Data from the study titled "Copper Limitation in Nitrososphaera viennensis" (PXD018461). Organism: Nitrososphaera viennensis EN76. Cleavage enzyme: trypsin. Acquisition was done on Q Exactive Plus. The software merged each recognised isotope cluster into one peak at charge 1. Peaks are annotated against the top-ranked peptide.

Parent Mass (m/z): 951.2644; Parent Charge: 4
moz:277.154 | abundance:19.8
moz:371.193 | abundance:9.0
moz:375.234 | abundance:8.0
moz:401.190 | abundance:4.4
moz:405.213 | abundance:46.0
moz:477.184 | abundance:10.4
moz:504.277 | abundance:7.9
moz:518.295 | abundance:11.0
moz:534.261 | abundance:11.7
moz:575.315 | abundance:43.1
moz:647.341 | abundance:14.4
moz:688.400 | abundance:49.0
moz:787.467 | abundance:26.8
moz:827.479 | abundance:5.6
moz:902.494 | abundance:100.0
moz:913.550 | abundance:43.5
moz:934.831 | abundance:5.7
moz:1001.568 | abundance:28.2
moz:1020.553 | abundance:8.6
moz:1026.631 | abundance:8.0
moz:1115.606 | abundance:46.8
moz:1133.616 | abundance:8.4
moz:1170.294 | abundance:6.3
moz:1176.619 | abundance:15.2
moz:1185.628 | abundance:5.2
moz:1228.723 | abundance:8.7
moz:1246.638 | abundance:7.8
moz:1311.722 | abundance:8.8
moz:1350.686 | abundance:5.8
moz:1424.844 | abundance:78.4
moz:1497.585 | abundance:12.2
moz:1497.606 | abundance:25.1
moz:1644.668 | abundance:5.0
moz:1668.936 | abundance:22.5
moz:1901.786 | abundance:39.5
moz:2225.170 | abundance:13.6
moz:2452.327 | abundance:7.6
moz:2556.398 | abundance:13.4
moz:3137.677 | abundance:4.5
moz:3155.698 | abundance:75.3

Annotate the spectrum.
277.15	b2+
371.19	int. QLE
375.23	y3+
405.21	b3+
504.28	y4+
518.30	b4+
534.26	b9++
575.32	y5+
647.34	b5+
688.40	y6+
787.47	y7+
902.49	y8+
1001.57	y9+
1115.61	y10+
1246.64	y11+
1311.72	y24++
2225.17	y20+
2452.33	y22+
2556.40	b23+
3137.68	y29-H2O+
3155.70	y29+

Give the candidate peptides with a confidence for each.
YIQLEPHGEIAVVKINRPEALNAMNVDVIAELSR (prob. 0.99)

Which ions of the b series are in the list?
b2, b3, b4, b5, b9 and b23.

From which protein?
3-hydroxybutyryl-CoA dehydratase (NVIE_008340, A0A060HPB6), residues 6 to 39.

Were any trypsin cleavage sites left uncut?
The peptide has 1, after K14.

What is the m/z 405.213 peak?
m/z 405.213 represents b3+, namely the first 3 residues (YIQ), charge 1+.